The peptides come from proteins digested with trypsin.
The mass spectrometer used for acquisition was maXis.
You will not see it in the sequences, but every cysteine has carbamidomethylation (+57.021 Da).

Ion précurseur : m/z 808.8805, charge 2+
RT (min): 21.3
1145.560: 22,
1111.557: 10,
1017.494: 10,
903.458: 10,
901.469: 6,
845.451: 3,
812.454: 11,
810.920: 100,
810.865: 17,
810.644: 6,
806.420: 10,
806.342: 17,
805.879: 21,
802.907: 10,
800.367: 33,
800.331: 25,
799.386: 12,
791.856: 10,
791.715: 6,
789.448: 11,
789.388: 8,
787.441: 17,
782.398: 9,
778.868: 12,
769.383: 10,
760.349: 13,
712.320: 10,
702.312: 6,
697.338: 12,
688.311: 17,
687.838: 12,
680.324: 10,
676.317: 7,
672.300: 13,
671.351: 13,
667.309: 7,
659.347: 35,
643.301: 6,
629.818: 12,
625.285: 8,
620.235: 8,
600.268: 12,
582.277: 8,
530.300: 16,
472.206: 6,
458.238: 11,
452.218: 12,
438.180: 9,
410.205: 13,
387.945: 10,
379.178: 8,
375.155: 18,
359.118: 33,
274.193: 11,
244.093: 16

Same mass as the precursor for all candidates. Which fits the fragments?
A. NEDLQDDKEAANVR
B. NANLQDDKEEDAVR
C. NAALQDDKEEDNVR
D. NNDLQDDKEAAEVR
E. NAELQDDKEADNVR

Answer: A, NEDLQDDKEAANVR.

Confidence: 99%
Fragment annotation:
244.09: b2
359.12: b3
472.21: b4
530.30: y5
600.27: b5
629.82: y11^2
659.35: y6
672.30: b12^2
787.44: y7
800.37: prec-17^2
1017.49: y9
1145.56: y10